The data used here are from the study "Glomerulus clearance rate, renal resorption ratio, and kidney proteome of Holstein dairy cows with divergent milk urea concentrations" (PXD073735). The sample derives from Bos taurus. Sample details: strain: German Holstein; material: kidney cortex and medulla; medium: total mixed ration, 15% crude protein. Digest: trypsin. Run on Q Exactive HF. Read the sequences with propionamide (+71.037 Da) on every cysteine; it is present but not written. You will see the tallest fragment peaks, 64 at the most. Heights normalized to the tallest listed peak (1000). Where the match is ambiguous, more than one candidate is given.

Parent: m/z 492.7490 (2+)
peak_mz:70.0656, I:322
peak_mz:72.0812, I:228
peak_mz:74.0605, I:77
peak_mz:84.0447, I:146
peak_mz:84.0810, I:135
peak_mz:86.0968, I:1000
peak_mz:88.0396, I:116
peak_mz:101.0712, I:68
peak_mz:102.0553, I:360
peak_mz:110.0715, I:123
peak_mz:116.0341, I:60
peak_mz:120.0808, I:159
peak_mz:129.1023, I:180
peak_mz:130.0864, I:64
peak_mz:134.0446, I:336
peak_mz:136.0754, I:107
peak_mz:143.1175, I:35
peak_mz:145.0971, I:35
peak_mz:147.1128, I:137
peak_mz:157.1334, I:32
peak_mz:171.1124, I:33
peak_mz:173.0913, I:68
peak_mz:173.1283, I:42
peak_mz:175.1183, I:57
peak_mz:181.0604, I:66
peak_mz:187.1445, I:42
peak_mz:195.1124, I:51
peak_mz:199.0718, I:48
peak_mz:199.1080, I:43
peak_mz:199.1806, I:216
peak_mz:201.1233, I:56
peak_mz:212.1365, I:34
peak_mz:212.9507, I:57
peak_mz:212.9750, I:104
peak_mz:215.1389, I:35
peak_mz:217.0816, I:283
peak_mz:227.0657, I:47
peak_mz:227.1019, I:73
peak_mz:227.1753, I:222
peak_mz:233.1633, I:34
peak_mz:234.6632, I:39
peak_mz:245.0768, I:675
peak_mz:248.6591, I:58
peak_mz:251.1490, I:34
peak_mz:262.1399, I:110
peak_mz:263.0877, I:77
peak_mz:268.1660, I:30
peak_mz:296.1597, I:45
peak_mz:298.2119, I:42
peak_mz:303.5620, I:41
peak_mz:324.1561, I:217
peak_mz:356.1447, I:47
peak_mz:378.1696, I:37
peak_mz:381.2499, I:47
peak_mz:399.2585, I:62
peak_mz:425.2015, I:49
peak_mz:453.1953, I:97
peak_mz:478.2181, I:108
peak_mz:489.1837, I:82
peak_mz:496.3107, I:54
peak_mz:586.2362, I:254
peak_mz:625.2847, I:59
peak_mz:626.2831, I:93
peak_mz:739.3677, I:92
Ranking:
1. ILATPPEED (confidence 99%)
Modified residues: none | Formula: C43H69N9O17 | Calculated monoisotopic mass: 983.4811 Da | Mass error: +2.3 ppm | Intensity explained: 63% | Bonds covered: 6 of 8 | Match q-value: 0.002 | Observed mass: 983.483 Da | Specificity: one end was not made by the enzyme | Order not fixed by the main ion series: P6-E7
Ions assigned: 134.04 y1, 263.09 y2, 489.18 y4, 586.24 y5, 227.18 b2, 298.21 b3, 399.26 b4, 496.31 b5, 116.03 y1-H2O, 245.08 y2-H2O, 381.25 b4-H2O, 199.18 a2, 145.10 AT-CO internal, 171.11 TP-CO internal, 173.09 AT internal, 195.11 PP internal, 199.11 TP internal, 227.10 PE internal, 296.16 TPP internal, 324.16 PPE internal, 356.14 PEE internal, 425.20 TPPE internal, 453.20 PPEE internal, 70.07 Imm-P, 74.06 Imm-T, 84.04 Imm-E-H2O, 86.10 Imm-L/I, 88.04 Imm-D, 102.06 Imm-E